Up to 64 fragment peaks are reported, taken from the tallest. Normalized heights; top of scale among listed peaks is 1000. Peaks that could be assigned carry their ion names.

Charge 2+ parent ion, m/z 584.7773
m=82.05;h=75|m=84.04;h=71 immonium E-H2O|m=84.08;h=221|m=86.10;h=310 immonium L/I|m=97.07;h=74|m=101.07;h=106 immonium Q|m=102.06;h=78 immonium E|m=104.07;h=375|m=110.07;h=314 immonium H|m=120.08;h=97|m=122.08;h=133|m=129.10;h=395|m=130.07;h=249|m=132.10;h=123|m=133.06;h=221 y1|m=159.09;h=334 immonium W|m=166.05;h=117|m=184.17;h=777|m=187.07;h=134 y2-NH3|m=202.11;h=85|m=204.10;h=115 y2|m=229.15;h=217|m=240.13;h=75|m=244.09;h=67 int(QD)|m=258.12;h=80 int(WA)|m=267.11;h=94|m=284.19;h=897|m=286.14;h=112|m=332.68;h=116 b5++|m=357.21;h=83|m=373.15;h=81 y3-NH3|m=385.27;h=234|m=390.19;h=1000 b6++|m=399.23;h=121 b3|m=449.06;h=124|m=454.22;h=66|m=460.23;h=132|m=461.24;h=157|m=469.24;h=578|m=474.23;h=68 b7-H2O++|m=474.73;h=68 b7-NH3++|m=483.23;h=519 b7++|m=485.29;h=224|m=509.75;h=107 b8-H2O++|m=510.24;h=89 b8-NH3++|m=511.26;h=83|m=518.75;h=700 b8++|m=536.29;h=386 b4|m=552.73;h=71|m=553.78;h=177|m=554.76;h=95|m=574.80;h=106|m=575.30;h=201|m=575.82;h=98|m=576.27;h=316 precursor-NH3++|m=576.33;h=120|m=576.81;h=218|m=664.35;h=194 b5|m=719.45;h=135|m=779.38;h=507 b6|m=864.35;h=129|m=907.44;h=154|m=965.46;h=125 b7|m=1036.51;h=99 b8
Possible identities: {"REIHQDWAN": "99%"}
Elemental formula: C50H73N17O16
Calculated monoisotopic mass: 1167.5421 Da
Intensity explained: 46%
Source protein: Protein BRICK1 (BRK1, Q8WUW1)
Location: 10-18
Organism: Homo sapiens
Measured neutral mass: 1167.540 Da
Order not fixed by the main ion series: R1-I3

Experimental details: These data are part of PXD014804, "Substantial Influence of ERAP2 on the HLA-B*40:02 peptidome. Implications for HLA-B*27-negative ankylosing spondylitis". Derived from Homo sapiens. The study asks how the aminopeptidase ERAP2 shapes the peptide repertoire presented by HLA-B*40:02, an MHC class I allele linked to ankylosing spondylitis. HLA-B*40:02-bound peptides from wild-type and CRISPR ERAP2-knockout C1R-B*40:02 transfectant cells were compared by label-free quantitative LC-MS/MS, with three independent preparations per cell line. Recorded for this sample: strain: HMy2.C1R transfected with HLA-B*40:02; material: B lymphoblastoid cells; extract: HLA class I-bound peptides (W6/32 immunoaffinity, acid elution). There was no protease digestion in this experiment. MS2 spectra: HCD, acquired on Q Exactive.